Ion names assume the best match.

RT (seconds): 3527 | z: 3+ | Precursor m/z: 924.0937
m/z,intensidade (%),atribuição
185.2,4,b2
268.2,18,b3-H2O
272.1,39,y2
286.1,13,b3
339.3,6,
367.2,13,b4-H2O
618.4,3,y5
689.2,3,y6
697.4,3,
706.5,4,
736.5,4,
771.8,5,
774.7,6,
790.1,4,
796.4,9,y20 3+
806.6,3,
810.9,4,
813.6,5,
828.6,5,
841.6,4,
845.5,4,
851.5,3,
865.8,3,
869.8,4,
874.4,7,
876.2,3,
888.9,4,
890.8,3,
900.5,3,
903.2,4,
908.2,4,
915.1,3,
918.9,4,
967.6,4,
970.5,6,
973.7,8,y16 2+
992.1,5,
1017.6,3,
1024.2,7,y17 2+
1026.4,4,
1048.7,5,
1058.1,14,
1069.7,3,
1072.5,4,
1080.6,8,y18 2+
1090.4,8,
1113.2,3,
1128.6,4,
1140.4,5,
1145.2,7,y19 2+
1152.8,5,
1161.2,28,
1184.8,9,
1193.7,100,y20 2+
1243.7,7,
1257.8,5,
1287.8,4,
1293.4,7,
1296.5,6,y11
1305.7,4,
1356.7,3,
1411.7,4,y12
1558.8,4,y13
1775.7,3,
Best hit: ALTVPELTQQMFDSKNMM[+15.9949]AAC[+57.0215]DPR, possible or ALTVPELTQQMFDSKNM[+15.9949]MAAC[+57.0215]DPR, possible
Neutral mass: 2769.259 Da

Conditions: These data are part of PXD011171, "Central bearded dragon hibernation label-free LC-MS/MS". Material from Pogona vitticeps was analysed. Digestion enzyme: trypsin. The mass spectrometer used for acquisition was Orbitrap Fusion Lumos. MS2 resolution: low (0.5 m/z tolerance).